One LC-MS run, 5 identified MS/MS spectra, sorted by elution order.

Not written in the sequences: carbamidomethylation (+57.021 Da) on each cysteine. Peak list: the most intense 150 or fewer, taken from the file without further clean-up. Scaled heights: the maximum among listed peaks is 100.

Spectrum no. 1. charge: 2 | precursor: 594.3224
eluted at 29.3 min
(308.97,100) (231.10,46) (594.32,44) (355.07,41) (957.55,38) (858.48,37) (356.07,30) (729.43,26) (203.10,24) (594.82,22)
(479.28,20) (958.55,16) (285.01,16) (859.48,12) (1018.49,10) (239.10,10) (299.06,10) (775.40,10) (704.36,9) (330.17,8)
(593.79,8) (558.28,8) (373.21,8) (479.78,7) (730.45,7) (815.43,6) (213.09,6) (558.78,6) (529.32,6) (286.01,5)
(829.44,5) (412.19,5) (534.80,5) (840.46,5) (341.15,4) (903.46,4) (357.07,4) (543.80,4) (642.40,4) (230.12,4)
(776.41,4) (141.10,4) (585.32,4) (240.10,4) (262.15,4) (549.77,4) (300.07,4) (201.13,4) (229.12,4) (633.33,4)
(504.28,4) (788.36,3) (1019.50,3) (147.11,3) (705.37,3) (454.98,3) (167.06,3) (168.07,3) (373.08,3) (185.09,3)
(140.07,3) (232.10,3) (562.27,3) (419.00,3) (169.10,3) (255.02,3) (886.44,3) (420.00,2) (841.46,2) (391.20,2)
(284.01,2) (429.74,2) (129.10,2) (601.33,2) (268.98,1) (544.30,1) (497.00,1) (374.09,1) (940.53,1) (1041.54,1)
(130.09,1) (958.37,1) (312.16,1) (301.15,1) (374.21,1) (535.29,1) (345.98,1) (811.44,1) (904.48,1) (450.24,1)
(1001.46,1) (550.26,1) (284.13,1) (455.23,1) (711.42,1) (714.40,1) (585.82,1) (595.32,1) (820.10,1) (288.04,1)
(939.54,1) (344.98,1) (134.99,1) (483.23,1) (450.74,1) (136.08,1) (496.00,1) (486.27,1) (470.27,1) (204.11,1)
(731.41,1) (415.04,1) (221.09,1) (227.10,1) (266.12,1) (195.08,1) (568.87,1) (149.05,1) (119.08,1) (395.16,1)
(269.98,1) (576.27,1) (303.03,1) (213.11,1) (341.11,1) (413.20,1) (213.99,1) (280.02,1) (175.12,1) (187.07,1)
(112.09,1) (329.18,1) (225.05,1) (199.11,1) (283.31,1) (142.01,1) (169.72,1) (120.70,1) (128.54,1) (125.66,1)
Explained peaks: y1+ = 147.11 | y3+ = 373.21 | y4+ = 529.32 | y5+ = 642.40 | y6+ = 729.43 | y7+ = 858.48 | y7++ = 429.74 | y8+ = 957.55 | y8++ = 479.28 | y9++ = 543.80 | b2+ = 231.10 | b3+ = 330.17 | b7+ = 815.43 | b9+ = 1041.54 | y1-H2O+ = 129.10 | y1-NH3+ = 130.09 | y6-H2O+ = 711.42 | y7-H2O+ = 840.46 | y8-H2O+ = 939.54 | y8-NH3+ = 940.53 | y8-H2O++ = 470.27 | y9-H2O++ = 534.80 | b2-H2O+ = 213.09 | b3-H2O+ = 312.16 | a2+ = 203.10 | p-H2O++ = 585.32 | p++ = 594.32 | PE-CO internal = 199.11 | SL internal = 201.13 | PE internal = 227.10 | Q[+0.9840]V internal = 229.12 | ESLR internal = 486.27 | R-NH3 immonium = 112.09 | a2+ isotope = 204.11 | b2+ isotope = 232.10 | y3+ isotope = 374.21 | y8++ isotope = 479.78 | y9-H2O++ isotope = 535.29 | y9++ isotope = 544.30 | p++ isotope = 594.82 | p++ 2nd isotope = 595.32 | y7-H2O+ isotope = 841.46 | y7+ isotope = 859.48 | y8+ isotope = 958.55
Best hit: TQ[+0.9840]VESLRPEK, 0.99
Neutral mass: 1186.630 Da
Order taken from the database: P8-E9

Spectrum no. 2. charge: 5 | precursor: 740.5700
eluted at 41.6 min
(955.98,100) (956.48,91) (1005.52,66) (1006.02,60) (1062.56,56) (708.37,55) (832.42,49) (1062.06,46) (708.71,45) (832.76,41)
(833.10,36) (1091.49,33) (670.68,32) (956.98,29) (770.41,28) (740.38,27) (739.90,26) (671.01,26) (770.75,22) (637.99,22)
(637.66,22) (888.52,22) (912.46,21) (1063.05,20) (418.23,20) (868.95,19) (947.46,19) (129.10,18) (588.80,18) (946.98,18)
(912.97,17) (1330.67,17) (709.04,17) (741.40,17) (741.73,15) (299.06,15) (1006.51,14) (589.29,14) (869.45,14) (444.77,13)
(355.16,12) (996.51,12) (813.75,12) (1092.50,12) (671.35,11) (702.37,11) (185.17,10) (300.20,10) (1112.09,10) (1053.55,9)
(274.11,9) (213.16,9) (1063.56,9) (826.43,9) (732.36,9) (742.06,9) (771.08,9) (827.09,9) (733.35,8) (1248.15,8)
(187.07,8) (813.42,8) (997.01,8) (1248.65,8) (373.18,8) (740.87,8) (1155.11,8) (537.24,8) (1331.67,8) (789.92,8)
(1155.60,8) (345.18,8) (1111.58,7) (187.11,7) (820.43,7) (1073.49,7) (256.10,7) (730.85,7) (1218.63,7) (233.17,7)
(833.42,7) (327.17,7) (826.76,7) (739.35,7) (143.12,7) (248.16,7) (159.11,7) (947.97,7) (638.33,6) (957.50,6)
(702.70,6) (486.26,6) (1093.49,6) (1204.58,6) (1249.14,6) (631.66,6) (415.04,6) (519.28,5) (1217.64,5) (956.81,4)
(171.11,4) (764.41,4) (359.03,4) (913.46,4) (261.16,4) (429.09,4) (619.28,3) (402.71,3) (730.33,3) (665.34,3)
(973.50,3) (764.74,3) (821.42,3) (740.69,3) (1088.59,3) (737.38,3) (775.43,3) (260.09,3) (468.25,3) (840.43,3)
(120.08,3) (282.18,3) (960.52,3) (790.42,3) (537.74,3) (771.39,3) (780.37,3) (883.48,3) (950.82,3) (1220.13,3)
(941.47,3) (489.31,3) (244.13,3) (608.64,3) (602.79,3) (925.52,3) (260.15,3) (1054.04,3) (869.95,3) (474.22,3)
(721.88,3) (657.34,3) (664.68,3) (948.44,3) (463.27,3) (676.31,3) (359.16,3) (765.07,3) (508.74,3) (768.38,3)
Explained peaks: y4+ = 418.23 | y5+ = 519.28 | y8+ = 925.52 | y8++ = 463.27 | y14++ = 789.92 | y15++ = 840.43 | y16++ = 868.95 | y17++ = 912.46 | y17+++ = 608.64 | y18++ = 955.98 | y18+++ = 637.66 | y19++ = 1005.52 | y19+++ = 670.68 | y20++ = 1062.06 | y20+++ = 708.37 | y21++ = 1111.58 | y22++ = 1155.11 | y22+++ = 770.41 | y23+++ = 813.42 | y24++ = 1248.15 | y24+++ = 832.42 | b2+ = 260.15 | b6+ = 676.31 | b9++ = 474.22 | b11+ = 1091.49 | b12+ = 1204.58 | b12++ = 602.79 | y1-H2O+ = 129.10 | y18-H2O++ = 946.98 | y18-NH3++ = 947.46 | y19-H2O++ = 996.51 | y20-NH3++ = 1053.55 | b10-H2O++ = 508.74 | b11-H2O+ = 1073.49 | b11-H2O++ = 537.24 | b15-H2O++ = 730.33 | GI-CO internal = 143.12 | SV-CO internal = 159.11 | GI internal = 171.11 | VL-CO internal = 185.17 | GE internal = 187.07 | SV internal = 187.11 | VL internal = 213.16 | SGV internal = 244.13 | GES-H2O internal = 256.10 | DSG internal = 260.09 | GES internal = 274.11 | SVL-H2O internal = 282.18 | SVL internal = 300.20 | SGVD internal = 359.16 | DSGI internal = 373.18 | b11-H2O++ isotope = 537.74 | y18+++ isotope = 637.99 | y18+++ 2nd isotope = 638.33 | y19+++ isotope = 671.01 | y19+++ 2nd isotope = 671.35 | y20+++ isotope = 708.71 | y20+++ 2nd isotope = 709.04 | y22+++ isotope = 770.75 | y22+++ 2nd isotope = 771.08 | y14++ isotope = 790.42 | y23+++ isotope = 813.75 | y24+++ isotope = 832.76 | y24+++ 2nd isotope = 833.10 | y16++ isotope = 869.45 | y16++ 2nd isotope = 869.95 | y17++ isotope = 912.97 | y17++ 2nd isotope = 913.46 | y18-NH3++ isotope = 947.97 | y18++ isotope = 956.48 | y18++ 2nd isotope = 956.98 | y19-H2O++ isotope = 997.01 | y19++ isotope = 1006.02 | y19++ 2nd isotope = 1006.51 | y20++ isotope = 1062.56 | y20++ 2nd isotope = 1063.05 | y20++ 3rd isotope = 1063.56 | b11+ isotope = 1092.50 | b11+ 2nd isotope = 1093.49 | y21++ isotope = 1112.09 | y22++ isotope = 1155.60 | y24++ isotope = 1248.65 | y24++ 2nd isotope = 1249.14
Best hit: MKNSQSGVDSGIGESVLVSSGTHTVNSDRLHTPSSK, 0.90
Neutral mass: 3697.814 Da
Order taken from the database: M1-K2, N3-S6, G7-D9, S10-G11, H23-D28, R29-H31, P33-K36

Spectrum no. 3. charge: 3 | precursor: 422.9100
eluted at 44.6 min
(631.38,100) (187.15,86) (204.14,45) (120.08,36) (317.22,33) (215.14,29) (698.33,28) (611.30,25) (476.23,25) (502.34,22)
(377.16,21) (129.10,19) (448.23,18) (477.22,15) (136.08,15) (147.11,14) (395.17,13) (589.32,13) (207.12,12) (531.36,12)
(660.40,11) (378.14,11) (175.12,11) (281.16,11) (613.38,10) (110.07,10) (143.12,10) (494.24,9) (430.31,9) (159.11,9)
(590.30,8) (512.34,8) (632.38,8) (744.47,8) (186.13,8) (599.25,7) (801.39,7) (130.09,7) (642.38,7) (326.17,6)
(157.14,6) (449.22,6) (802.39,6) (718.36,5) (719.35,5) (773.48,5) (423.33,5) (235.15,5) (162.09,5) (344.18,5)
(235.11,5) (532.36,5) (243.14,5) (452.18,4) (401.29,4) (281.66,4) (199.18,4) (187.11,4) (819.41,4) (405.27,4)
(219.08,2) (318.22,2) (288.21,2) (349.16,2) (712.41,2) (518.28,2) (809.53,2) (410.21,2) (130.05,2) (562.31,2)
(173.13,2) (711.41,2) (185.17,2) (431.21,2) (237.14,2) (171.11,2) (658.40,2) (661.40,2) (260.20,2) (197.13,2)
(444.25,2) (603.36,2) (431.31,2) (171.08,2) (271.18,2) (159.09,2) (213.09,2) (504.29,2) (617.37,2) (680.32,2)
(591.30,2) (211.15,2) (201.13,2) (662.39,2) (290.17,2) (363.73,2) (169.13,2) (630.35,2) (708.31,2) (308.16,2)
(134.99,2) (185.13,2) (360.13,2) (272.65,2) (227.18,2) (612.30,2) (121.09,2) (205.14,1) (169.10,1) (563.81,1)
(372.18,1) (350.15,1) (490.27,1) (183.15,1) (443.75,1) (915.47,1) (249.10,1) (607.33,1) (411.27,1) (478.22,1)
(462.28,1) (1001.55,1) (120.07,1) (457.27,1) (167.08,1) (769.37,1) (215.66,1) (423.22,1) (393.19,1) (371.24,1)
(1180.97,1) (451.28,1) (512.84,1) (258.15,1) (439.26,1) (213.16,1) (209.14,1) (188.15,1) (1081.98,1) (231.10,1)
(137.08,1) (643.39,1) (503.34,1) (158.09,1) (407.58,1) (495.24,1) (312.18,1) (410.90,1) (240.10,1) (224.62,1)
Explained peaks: y1+ = 147.11 | y2+ = 204.14 | y3+ = 317.22 | y3++ = 159.11 | y4+ = 430.31 | y4++ = 215.66 | y5+ = 531.36 | y6+ = 660.40 | y7+ = 773.48 | b3+ = 395.17 | b4+ = 494.24 | b5+ = 607.33 | y1-H2O+ = 129.10 | y1-NH3+ = 130.09 | y2-H2O+ = 186.13 | y2-NH3+ = 187.11 | y6-H2O+ = 642.38 | b2-H2O+ = 240.10 | b3-H2O+ = 377.16 | b3-NH3+ = 378.14 | b4-H2O+ = 476.23 | b4-NH3+ = 477.22 | b5-H2O+ = 589.32 | b5-NH3+ = 590.30 | b6-H2O+ = 718.36 | b7-H2O+ = 819.41 | b7-H2O++ = 410.21 | IET-H2O internal = 326.17 | IET internal = 344.18 | IETL internal = 457.27 | H immonium = 110.07 | y2+ isotope = 205.14 | y3+ isotope = 318.22 | y4+ isotope = 431.31 | b4-NH3+ isotope = 478.22 | b4+ isotope = 495.24 | y5+ isotope = 532.36 | b5-NH3+ isotope = 591.30 | y6-H2O+ isotope = 643.39 | y6+ isotope = 661.40
Best hit: QQ[+0.9840]HVIETLIGK, 0.90; or Q[+0.9840]QHVIETLIGK, 0.10
These differ only in where the modification sits.
Neutral mass: 1265.708 Da
Order taken from the database: Q1-H3

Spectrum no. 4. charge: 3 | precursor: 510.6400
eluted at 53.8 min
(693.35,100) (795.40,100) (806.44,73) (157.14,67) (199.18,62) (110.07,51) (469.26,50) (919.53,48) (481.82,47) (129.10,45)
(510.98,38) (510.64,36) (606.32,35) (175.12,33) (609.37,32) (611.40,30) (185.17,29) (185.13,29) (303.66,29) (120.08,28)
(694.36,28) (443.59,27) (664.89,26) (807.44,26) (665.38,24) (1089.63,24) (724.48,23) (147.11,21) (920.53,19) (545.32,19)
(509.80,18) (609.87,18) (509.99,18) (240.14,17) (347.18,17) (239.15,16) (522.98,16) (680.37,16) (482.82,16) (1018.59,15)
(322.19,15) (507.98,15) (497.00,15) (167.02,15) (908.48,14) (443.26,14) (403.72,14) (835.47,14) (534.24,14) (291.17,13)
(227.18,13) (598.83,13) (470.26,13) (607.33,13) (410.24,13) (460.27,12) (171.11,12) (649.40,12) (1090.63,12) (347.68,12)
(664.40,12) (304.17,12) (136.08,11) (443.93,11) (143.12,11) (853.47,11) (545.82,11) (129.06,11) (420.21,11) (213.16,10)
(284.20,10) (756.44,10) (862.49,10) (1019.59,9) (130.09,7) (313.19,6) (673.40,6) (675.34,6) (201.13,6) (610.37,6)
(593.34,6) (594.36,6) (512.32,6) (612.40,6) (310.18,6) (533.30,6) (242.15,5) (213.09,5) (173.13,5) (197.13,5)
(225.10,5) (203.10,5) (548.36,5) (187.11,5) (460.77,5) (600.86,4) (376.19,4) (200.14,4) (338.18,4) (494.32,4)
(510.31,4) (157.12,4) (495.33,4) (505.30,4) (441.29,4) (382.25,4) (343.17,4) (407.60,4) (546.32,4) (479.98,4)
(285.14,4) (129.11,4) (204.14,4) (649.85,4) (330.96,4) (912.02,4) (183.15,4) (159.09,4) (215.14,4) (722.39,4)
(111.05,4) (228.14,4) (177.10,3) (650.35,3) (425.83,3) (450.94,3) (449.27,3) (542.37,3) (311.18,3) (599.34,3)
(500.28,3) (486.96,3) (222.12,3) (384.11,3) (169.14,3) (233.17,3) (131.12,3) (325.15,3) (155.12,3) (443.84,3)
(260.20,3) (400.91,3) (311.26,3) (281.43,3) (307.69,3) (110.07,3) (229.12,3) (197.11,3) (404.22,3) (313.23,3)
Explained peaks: y1+ = 175.12 | y2+ = 322.19 | y3+ = 469.26 | y4+ = 606.32 | y4++ = 303.66 | y5+ = 693.35 | y5++ = 347.18 | y6+ = 806.44 | y6++ = 403.72 | y7+ = 919.53 | y7++ = 460.27 | y8+ = 1018.59 | y9+ = 1089.63 | y9++ = 545.32 | y10++ = 609.37 | y11++ = 673.40 | y12+++ = 486.96 | b2+ = 185.13 | b3+ = 313.19 | b4+ = 441.29 | b5+ = 512.32 | b6+ = 611.40 | b7+ = 724.48 | y5-H2O+ = 675.34 | y5-H2O++ = 338.18 | y11-H2O++ = 664.40 | y11-NH3++ = 664.89 | b5-H2O+ = 494.32 | a2+ = 157.14 | p+++ = 510.64 | AV-CO internal = 143.12 | AV internal = 171.11 | LS-CO internal = 173.13 | VI-CO internal = 185.17 | SH-CO internal = 197.11 | IL-CO internal = 199.18 | KA internal = 200.14 | LS internal = 201.13 | VI internal = 213.16 | SH internal = 225.10 | IL internal = 227.18 | LQ internal = 242.15 | AVI internal = 284.20 | HF internal = 285.14 | H immonium = 110.07 | F immonium = 120.08 | R immonium = 129.11 | y4++ isotope = 304.17 | y5++ isotope = 347.68 | y7++ isotope = 460.77 | y3+ isotope = 470.26 | p+++ isotope = 510.98 | y9++ isotope = 545.82 | y4+ isotope = 607.33 | y10++ isotope = 609.87 | b6+ isotope = 612.40 | y5+ isotope = 694.36 | y6+ isotope = 807.44 | y7+ isotope = 920.53 | y8+ isotope = 1019.59 | y9+ isotope = 1090.63
Best hit: ALQKAVILSHFFR, 0.99
Neutral mass: 1528.898 Da
Order taken from the database: none

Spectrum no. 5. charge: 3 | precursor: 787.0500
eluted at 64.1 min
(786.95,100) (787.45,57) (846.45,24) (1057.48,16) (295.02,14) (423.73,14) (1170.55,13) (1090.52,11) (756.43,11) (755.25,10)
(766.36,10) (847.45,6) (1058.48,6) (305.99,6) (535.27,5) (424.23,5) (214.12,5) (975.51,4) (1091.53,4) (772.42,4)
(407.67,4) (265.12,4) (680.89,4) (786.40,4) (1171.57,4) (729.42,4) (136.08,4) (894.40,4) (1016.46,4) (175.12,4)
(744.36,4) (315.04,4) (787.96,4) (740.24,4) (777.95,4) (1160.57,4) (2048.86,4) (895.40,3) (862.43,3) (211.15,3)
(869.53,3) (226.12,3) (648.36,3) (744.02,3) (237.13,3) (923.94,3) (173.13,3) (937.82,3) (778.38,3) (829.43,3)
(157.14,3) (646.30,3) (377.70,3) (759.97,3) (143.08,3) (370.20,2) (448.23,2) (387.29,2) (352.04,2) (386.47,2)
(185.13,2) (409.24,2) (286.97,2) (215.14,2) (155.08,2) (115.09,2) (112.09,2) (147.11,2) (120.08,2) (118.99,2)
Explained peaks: y1+ = 175.12 | y3+ = 448.23 | y4+ = 535.27 | y5+ = 648.36 | y7+ = 846.45 | y7++ = 423.73 | y8+ = 975.51 | y9+ = 1090.52 | b8+ = 894.40 | b9+ = 1057.48 | b10+ = 1170.55 | y7-NH3+ = 829.43 | y10-H2O+ = 1171.57 | R-NH3 immonium = 112.09 | Y immonium = 136.08 | y7++ isotope = 424.23 | y7+ isotope = 847.45 | b8+ isotope = 895.40 | b9+ isotope = 1058.48 | y9+ isotope = 1091.53
Best hit: [-17.0265]-QSETSIHQYLVDEPTLSWSR, 0.90
Neutral mass: 2358.128 Da
Order taken from the database: Q1-Q8, P14-T15, W18-S19

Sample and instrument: The biological material was derived from Homo sapiens. Cleavage enzyme: trypsin. MS2 fragmentation method: HCD.